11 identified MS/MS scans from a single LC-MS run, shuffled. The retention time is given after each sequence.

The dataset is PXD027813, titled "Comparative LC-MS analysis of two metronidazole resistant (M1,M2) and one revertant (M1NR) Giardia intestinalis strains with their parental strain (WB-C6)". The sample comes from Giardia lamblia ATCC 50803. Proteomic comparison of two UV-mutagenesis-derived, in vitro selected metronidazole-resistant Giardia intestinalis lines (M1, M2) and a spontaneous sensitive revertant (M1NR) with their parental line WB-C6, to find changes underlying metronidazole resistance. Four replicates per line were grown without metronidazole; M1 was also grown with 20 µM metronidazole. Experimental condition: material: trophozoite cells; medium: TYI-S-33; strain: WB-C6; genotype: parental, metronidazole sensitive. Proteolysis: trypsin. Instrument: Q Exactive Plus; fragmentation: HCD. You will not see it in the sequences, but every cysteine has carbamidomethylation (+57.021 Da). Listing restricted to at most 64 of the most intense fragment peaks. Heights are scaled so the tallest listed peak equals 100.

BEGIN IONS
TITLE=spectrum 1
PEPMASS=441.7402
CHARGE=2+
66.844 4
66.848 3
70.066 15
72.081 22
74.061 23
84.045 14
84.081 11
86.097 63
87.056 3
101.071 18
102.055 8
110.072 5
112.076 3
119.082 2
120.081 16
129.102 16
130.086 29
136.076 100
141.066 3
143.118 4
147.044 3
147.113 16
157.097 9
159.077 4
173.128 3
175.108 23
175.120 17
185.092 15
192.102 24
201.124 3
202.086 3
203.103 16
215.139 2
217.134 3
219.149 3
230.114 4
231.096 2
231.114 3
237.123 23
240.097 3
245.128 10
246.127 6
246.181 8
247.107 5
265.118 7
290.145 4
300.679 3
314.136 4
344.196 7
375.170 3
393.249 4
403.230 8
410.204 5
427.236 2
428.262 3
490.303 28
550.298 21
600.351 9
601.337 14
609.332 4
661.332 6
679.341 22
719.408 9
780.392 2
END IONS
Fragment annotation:
mz,ion
147.113,y1 +K
246.181,y2 +V
393.249,y3 +F
490.303,y4 +P
719.408,y6 +TQ
265.118,b2 +YT
129.102,y1-H2O
130.086,y1-NH3
601.337,y5-NH3
247.107,b2-H2O
375.170,b3-H2O
237.123,a2
217.134,PF-CO internal
230.114,TQ internal
245.128,PF internal
344.196,PFV internal
70.066,imm. P
72.081,imm. V
74.061,imm. T
84.045,imm. Q-NH3
84.081,imm. K-NH3
101.071,imm. Q
120.081,imm. F
136.076,imm. Y
Possible identities:
1. YTQPFVK - confident
Probably co-isolated: TTEFLDR/2 at m/z 441.22, with y1 175.120, b2 203.103, y2 290.145, y3 403.230, y4 550.298, y5 679.341, y6 780.392
tR = 37.3 min

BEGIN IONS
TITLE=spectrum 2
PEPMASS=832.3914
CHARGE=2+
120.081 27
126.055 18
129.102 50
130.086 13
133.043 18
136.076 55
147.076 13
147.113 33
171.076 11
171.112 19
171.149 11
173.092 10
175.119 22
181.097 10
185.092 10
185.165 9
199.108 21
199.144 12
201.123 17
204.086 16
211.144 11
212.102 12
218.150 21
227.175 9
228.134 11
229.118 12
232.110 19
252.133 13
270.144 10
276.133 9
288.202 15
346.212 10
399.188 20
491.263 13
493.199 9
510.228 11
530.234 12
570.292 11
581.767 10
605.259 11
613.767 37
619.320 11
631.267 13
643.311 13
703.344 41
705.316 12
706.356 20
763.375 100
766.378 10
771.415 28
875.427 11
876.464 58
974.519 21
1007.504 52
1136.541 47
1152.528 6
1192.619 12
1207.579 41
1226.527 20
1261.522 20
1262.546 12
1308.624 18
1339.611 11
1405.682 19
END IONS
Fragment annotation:
mz,ion
147.113,y1 +K
218.150,y2 +A
491.263,y4 +CI
619.320,y5 +Q
706.356,y6 +S
763.375,y7 +G
876.464,y8 +I
1007.504,y9 +M
1136.541,y10 +E
1207.579,y11 +A
1308.624,y12 +T
1405.682,y13 +P
703.344,y13^2
129.102,y1-H2O
130.086,y1-NH3
201.123,y2-NH3
510.228,b6-H2O
171.112,IG internal
173.092,TA internal
181.097,PT-H2O internal
199.108,PT internal
212.102,NP internal
252.133,PTA-H2O internal
270.144,PTA internal
399.188,PTAE internal
643.311,PTAEMI internal
133.043,imm. C(cam)
Possible identities:
1. GSNPTAEMIGSQCIAK - confident
tR = 54.4 min

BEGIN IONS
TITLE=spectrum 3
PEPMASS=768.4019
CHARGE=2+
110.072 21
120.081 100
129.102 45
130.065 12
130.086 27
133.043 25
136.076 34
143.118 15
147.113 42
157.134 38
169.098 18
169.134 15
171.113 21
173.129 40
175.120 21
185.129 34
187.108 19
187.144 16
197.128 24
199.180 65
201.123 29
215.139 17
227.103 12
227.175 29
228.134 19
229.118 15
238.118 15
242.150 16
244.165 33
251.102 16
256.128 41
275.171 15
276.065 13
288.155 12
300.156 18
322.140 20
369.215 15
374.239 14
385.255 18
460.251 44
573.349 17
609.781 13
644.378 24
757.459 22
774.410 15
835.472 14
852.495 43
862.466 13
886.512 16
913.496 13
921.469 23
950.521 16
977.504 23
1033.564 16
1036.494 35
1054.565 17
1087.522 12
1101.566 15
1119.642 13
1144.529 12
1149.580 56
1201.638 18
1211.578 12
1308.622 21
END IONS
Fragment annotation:
mz,ion
147.113,y1 +K
275.171,y2 +Q
374.239,y3 +V
921.469,y8
1036.494,y9 +D
1149.580,y10 +L
187.108,b2 +VS
129.102,y1-H2O
130.086,y1-NH3
169.098,b2-H2O
256.128,b3-H2O
369.215,b4-H2O
288.155,SSI internal
120.081,imm. F
Possible identities:
1. VSSILDFDDGLVQK - confident
tR = 88.6 min

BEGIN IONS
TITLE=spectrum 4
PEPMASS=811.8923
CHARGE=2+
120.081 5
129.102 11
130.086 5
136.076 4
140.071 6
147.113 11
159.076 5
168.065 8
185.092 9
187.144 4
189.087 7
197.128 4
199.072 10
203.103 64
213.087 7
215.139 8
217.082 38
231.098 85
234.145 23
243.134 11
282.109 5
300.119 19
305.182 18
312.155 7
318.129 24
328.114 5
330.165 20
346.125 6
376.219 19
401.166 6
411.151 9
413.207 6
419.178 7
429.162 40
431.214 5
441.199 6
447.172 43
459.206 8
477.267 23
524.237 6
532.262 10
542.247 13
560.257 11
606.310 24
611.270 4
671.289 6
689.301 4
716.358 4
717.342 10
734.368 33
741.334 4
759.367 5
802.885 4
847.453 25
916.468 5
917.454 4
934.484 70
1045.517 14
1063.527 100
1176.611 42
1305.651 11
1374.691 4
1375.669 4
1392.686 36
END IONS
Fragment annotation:
mz,ion
147.113,y1 +K
234.145,y2 +S
305.182,y3 +A
376.219,y4 +A
477.267,y5 +T
606.310,y6 +E
734.368,y7 +Q
847.453,y8 +L
934.484,y9 +S
1063.527,y10 +E
532.262,y10^2
1176.611,y11 +I
1305.651,y12 +E
1392.686,y13 +S
231.098,b2 +TE
318.129,b3 +S
447.172,b4 +E
560.257,b5 +I
689.301,b6 +E
129.102,y1-H2O
130.086,y1-NH3
716.358,y7-H2O
717.342,y7-NH3
916.468,y9-H2O
917.454,y9-NH3
1045.517,y10-H2O
1375.669,y13-NH3
213.087,b2-H2O
300.119,b3-H2O
429.162,b4-H2O
542.247,b5-H2O
671.289,b6-H2O
203.103,a2
419.178,a4
802.885,parent-H2O^2
159.076,AS internal
189.087,ES-CO internal
199.072,ES-H2O internal
215.139,EI-CO internal
217.082,ES internal
243.134,EI internal
312.155,SEI-H2O internal
328.114,ESE-H2O internal
330.165,SEI internal
346.125,ESE internal
459.206,ESEI internal
Possible identities:
1. TESEIESLQETAASK - confident
tR = 56.9 min

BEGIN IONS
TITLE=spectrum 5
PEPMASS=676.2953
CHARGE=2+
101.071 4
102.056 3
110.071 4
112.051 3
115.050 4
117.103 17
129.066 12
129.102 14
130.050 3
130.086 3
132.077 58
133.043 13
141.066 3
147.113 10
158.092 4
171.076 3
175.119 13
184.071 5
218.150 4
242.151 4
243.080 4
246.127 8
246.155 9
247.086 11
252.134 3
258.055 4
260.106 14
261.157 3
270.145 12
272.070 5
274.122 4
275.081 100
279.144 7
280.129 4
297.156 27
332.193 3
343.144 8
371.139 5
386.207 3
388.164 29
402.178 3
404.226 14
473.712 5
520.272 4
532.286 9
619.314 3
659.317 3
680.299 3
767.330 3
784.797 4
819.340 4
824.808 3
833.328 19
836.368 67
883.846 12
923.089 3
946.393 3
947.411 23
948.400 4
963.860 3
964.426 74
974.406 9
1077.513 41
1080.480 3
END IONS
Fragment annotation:
mz,ion
175.119,y1 +R
246.155,y2 +A
404.226,y4 +GT
532.286,y5 +Q
619.314,y6 +S
836.368,y8 +CG
964.426,y9 +Q
1077.513,y10 +I
275.081,b2 +NC
388.164,b3 +I
158.092,y1-NH3
659.317,y7-NH3
819.340,y8-NH3
473.712,y9-H2O^2
258.055,b2-NH3
371.139,b3-NH3
247.086,a2
242.151,IQ internal
246.127,CI-CO internal
274.122,CI internal
402.178,CIQ internal
101.071,imm. Q
133.043,imm. C(cam)
Possible identities:
1. NCIQCGSQGTAR - confident
tR = 15.4 min

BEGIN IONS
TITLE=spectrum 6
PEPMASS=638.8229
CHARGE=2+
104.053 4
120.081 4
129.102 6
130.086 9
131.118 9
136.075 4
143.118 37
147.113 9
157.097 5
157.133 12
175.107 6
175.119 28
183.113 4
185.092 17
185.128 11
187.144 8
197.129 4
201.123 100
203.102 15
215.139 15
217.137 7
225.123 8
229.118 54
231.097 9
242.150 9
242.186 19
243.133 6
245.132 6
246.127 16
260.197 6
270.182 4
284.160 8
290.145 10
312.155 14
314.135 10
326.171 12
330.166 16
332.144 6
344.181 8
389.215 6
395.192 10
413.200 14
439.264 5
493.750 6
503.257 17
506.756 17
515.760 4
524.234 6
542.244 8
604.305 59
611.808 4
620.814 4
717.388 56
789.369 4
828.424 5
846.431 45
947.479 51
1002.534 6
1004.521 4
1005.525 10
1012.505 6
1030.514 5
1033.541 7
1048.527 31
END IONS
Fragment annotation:
mz,ion
175.119,y1 +R
290.145,y2 +D
389.215,y3 +V
503.257,y4 +N
604.305,y5 +T
717.388,y6 +I
846.431,y7 +E
947.479,y8 +T
1048.527,y9 +T
229.118,b2 +DL
330.166,b3 +T
828.424,y7-H2O
1030.514,y9-H2O
515.760,y9-H2O^2
312.155,b3-H2O
413.200,b4-H2O
542.244,b5-H2O
201.123,a2
175.107,TT-CO internal
185.092,TT-H2O internal
187.144,LT-CO internal
197.129,LT-H2O internal
203.102,TT internal
215.139,LT internal
225.123,EI-H2O internal
231.097,TE internal
243.133,EI internal
314.135,TTE-H2O internal
326.171,TEI-H2O internal
332.144,TTE internal
344.181,TEI internal
Possible identities:
1. DLTTEITNVDR - confident
tR = 66.9 min

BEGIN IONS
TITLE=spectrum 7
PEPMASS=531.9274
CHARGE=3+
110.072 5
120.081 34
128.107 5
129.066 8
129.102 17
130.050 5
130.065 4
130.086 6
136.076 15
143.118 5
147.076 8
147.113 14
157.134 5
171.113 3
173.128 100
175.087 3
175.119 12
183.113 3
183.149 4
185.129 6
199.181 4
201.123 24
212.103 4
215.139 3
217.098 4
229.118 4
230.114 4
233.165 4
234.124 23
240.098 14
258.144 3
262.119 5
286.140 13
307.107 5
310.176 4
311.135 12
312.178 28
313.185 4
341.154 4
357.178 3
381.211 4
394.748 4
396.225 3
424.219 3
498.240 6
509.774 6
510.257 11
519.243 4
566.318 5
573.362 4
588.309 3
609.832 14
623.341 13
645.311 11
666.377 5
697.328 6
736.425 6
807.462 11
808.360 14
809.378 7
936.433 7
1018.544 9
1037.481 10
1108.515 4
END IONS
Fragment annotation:
mz,ion
175.119,y1 +R
312.178,y2 +H
498.240,y4 +AD
645.311,y5 +F
936.433,y7 +QY
1037.481,y8 +T
519.243,y8^2
1108.515,y9 +A
697.328,y12^2 +GDL
201.123,b2 +SI
258.144,b3 +G
183.113,b2-H2O
173.128,a2
143.118,IG-CO internal
157.134,LA-CO internal
171.113,IG internal
185.129,LA internal
212.103,TQ-H2O internal
229.118,DL internal
230.114,TQ internal
286.140,IGD internal
357.178,GDLA internal
110.072,imm. H
120.081,imm. F
136.076,imm. Y
Possible identities:
1. SIGDLATQYFADHR - confident
tR = 78.4 min

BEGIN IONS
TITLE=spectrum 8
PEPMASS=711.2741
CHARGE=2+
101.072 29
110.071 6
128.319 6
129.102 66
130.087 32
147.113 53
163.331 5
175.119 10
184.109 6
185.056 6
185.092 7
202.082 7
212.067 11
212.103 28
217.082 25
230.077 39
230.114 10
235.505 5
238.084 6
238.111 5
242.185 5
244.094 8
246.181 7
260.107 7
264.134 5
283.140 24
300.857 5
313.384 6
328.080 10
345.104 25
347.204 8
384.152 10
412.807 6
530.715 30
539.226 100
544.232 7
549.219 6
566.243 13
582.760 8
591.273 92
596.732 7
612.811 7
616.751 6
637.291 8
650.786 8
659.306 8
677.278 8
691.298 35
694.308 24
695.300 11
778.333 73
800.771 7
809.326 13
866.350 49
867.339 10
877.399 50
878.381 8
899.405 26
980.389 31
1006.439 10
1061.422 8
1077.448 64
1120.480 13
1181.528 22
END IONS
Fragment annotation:
mz,ion
147.113,y1 +K
246.181,y2 +V
566.243,y4 +CC
809.326,y6 +DQ
866.350,y7 +G
980.389,y8 +N
1077.448,y9 +P
539.226,y9^2
230.077,b2 +DN
345.104,b3 +D
129.102,y1-H2O
130.087,y1-NH3
549.219,y4-NH3
677.278,y5-NH3
530.715,y9-NH3^2
212.067,b2-H2O
328.080,b3-NH3
202.082,a2
184.109,PN-CO internal
212.103,PN internal
244.094,DQ internal
260.107,CV internal
384.152,DPNG internal
101.072,imm. Q
Possible identities:
1. DNDPNGDQCCVK - confident
tR = 16.8 min

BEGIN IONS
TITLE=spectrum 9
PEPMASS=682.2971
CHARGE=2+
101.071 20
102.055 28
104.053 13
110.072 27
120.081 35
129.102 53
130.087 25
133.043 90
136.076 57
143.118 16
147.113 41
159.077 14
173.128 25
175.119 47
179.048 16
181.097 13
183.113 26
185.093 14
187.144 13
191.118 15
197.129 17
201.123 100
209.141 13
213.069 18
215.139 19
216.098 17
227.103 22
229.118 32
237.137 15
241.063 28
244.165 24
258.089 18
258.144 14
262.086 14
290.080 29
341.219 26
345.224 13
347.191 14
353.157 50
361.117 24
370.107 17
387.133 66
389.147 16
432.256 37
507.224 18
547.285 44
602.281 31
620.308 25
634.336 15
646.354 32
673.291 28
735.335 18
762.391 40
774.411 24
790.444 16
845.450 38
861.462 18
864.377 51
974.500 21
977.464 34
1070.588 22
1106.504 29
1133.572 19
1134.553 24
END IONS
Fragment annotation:
mz,ion
147.113,y1 +K
347.191,y3 +AE
507.224,y4 +C
620.308,y5 +I
735.335,y6 +D
864.377,y7 +E
977.464,y8 +I
1106.504,y9 +E
602.281,y10^2 +P
258.089,b2 +CP
387.133,b3 +E
129.102,y1-H2O
130.087,y1-NH3
258.144,y2-H2O
133.043,a1
673.291,parent-H2O^2
361.117,CAE internal
389.147,DIC internal
102.055,imm. E
Possible identities:
1. CPEIEDICAEK - confident
Probably co-isolated: EVGNTVQNMTLR/2 at m/z 681.35, with y1 175.119, b2 229.118, y5 634.336, y6 762.391, y7 861.462, y10 1133.572
tR = 49.0 min

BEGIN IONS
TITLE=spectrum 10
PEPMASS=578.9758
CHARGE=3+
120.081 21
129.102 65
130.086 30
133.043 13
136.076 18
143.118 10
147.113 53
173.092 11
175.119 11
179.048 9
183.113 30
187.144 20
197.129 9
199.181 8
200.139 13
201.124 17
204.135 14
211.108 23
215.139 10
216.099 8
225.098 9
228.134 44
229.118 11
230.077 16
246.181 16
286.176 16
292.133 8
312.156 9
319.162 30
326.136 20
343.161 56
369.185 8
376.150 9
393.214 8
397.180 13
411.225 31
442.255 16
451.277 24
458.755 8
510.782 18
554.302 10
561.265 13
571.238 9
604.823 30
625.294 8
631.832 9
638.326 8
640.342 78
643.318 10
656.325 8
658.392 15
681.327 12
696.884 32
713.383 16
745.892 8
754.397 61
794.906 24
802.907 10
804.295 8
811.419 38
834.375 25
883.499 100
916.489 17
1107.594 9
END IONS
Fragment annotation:
mz,ion
147.113,y1 +K
246.181,y2 +V
658.392,y7
883.499,y9 +PQ
442.255,y9^2
510.782,y10^2 +H
1107.594,y11 +S
554.302,y11^2
604.823,y12^2 +T
640.342,y13^2 +A
696.884,y14^2 +L
754.397,y15^2 +D
811.419,y16^2 +N
228.134,b2 +LN
343.161,b3 +D
794.906,b16^2
129.102,y1-H2O
130.086,y1-NH3
631.832,y13-NH3^2
802.907,y16-NH3^2
211.108,b2-NH3
326.136,b3-NH3
200.139,a2
173.092,AT internal
201.124,DL-CO internal
225.098,SH internal
229.118,DL internal
230.077,ND internal
286.176,LAT internal
397.180,ATSH internal
Possible identities:
1. LNDLATSHPQGQGGLVK - confident
tR = 38.2 min

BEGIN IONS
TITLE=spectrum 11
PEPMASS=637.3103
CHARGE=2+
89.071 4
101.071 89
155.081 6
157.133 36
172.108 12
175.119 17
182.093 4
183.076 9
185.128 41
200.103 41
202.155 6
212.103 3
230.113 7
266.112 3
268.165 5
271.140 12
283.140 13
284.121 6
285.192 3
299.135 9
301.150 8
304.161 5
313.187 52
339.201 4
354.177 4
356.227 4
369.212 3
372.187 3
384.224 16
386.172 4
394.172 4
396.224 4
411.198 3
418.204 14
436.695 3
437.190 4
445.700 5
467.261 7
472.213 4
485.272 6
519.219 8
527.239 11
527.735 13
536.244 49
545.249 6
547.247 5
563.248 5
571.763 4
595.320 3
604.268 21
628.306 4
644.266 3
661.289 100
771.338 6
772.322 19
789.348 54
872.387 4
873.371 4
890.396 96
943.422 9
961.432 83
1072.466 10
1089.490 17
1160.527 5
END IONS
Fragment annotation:
mz,ion
175.119,y1 +R
304.161,y2 +E
418.204,y3 +N
547.247,y4 +E
604.268,y5 +G
661.289,y6 +G
789.348,y7 +Q
890.396,y8 +T
445.700,y8^2
961.432,y9 +A
1089.490,y10 +Q
545.249,y10^2
1160.527,y11 +A
185.128,b2 +LA
313.187,b3 +Q
384.224,b4 +A
485.272,b5 +T
644.266,y6-NH3
771.338,y7-H2O
772.322,y7-NH3
386.172,y7-H2O^2
872.387,y8-H2O
873.371,y8-NH3
436.695,y8-H2O^2
437.190,y8-NH3^2
943.422,y9-H2O
472.213,y9-H2O^2
1072.466,y10-NH3
536.244,y10-H2O^2
571.763,y11-H2O^2
467.261,b5-H2O
595.320,b6-H2O
157.133,a2
285.192,a3
356.227,a4
628.306,parent-H2O^2
172.108,AQ-CO internal
200.103,AQ internal
212.103,TQ-H2O internal
230.113,TQ internal
271.140,AQA internal
283.140,QAT-H2O internal
301.150,QAT internal
372.187,AQAT internal
101.071,imm. Q
Possible identities:
1. LAQATQGGENER - confident
tR = 13.1 min